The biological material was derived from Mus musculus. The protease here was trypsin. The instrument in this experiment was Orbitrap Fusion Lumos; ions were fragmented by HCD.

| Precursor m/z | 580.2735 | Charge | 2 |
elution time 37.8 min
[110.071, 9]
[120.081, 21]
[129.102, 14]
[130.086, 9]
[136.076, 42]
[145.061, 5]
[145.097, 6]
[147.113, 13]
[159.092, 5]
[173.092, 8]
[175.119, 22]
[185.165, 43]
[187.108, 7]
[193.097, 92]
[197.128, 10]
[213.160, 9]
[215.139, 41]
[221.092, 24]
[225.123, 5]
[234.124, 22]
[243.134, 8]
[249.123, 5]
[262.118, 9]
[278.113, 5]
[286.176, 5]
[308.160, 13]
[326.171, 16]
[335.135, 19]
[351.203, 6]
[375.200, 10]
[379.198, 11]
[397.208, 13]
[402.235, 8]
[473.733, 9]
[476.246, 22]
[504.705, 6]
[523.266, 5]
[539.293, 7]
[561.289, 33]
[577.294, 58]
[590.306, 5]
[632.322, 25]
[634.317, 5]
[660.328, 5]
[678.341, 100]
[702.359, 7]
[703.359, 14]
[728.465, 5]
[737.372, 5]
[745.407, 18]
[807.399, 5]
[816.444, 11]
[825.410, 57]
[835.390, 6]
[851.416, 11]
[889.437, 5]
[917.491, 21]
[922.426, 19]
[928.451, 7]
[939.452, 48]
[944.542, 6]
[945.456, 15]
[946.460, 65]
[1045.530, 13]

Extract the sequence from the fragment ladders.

The precursor has m/z 580.2735 and charge 2+, which gives a neutral mass of 1158.532 Da.

y ladder from the C-terminus, baseline water + proton = 19.018:
y1 175.119: +156.101 = R
y3 375.200: +200.081 = a mass that would fit A + E
y4 476.246: +101.046 = T
y5 577.294: +101.048 = T
y6 678.341: +101.047 = T
y7 825.410: +147.069 = F
y8 939.452: +114.042 = N
From the last y ion to the whole peptide (MH+): 220.09 = a mass that would fit G + Y

The b ions, taken from the N-terminus, build up from a proton (1.007):
b2 221.092: +220.085 = a mass that would fit G + Y
b3 335.135: +114.043 = N

So far the sequence reads <220.085>NFTTT<200.081>R, with masses in place of the unread parts.

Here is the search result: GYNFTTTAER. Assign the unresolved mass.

GY accounts for the 220.085 gap (calc. 220.085).
AE accounts for the 200.081 gap (calc. 200.080).
Its calculated mass is 1158.531 Da, and the precursor gives 1158.532.

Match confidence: confident, 99%
Fragment matches: 678.341 is y6 | 193.097 is a2 | 577.294 is y5 | 825.410 is y7 | 939.452 is y8 | 136.076 is immonium Y | 221.092 is b2 | 175.119 is y1 | 234.124 is internal NF-CO | 476.246 is y4 | 120.081 is immonium F | 335.135 is b3 | 922.426 is y8-NH3 | 375.200 is y3 | 262.118 is internal NF | 173.092 is internal TA | 145.097 is internal TA-CO | 660.328 is y6-H2O | 807.399 is y7-H2O | 278.113 is internal YN | 249.123 is internal FT